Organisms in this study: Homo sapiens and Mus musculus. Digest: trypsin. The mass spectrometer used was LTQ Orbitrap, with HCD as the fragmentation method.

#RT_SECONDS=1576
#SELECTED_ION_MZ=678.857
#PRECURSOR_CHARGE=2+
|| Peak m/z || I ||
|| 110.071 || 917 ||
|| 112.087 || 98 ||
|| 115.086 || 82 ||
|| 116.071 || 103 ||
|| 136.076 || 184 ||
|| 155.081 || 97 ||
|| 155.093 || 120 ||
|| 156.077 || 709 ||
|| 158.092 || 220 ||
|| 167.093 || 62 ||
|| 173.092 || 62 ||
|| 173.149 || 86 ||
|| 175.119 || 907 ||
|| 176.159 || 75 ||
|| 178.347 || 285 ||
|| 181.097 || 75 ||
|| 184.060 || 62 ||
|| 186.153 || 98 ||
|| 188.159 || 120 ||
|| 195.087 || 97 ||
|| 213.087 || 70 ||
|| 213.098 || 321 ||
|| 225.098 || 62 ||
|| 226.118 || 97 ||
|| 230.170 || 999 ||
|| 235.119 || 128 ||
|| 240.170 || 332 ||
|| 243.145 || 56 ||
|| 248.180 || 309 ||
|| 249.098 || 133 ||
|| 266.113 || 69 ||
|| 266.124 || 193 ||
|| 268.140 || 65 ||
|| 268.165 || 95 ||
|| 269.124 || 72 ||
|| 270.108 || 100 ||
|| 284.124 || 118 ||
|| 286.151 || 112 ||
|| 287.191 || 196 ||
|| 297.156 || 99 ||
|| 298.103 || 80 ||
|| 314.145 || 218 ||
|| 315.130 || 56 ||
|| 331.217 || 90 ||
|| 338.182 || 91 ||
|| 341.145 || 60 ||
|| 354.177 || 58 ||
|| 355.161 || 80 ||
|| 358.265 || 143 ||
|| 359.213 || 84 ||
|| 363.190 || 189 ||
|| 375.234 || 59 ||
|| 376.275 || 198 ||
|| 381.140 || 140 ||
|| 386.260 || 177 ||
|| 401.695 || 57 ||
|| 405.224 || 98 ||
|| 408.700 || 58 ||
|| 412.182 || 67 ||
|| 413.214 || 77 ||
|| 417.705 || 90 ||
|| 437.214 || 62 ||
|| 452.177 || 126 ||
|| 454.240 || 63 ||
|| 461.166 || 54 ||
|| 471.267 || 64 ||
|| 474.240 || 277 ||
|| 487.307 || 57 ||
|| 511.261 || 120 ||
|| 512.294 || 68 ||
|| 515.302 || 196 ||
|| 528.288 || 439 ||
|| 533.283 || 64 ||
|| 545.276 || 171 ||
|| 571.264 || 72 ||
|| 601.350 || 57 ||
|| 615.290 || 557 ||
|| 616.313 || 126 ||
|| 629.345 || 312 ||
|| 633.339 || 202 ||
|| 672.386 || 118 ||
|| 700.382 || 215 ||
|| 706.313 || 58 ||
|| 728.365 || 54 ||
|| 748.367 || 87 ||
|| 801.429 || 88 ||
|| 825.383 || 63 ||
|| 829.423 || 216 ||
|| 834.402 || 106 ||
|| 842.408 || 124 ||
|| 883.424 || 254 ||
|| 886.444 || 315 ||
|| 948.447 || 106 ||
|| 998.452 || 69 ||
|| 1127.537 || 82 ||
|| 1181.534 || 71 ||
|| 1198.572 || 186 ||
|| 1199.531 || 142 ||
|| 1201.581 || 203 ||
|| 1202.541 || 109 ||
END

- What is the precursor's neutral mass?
  Mass (neutral) 1355.699 Da, computed as (m/z − 1.00728) × 2.

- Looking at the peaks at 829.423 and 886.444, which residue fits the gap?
  The match is glycine (G): gap 57.021, residue mass 57.021.

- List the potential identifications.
  [+229.1629]-GVENAEGPAQR (high)

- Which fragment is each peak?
  immonium R-NH3 at 112.09 | y(1)-NH3+ at 158.09 | y(1)+ at 175.12 | internal GPA at 226.12 | intact tag at 230.17 | internal EGP-H2O at 266.11 | internal EGP at 284.12 | y(2)-NH3+ at 286.15 | b(1)+ at 287.19 | internal PAQ at 297.16 | internal ENA at 315.13 | internal GPAQ at 354.18 | internal AEGP at 355.16 | a(2)+ at 358.27 | b(2)+ at 386.26 | y(4)-NH3+ at 454.24 | y(4)+ at 471.27 | a(3)+ at 487.31 | y(5)-NH3+ at 511.26 | b(3)+ at 515.30 | y(5)+ at 528.29 | a(4)+ at 601.35 | b(4)+ at 629.35 | a(5)+ at 672.39 | b(5)+ at 700.38 | y(7)+ at 728.37 | a(6)+ at 801.43 | y(8)-NH3+ at 825.38 | b(6)+ at 829.42 | y(8)+ at 842.41 | b(7)+ at 886.44

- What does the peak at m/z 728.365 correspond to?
  For m/z 728.365, the assignment is y(7)+: the last 7 residues (AEGPAQR), charge 1+.

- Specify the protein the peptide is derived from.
  Protein phosphatase 1 regulatory subunit 12C (Ppp1r12c, Q3UMT1, Mus musculus), residues 599 to 609.

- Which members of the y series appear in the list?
  y1, y4, y5, y7 and y8.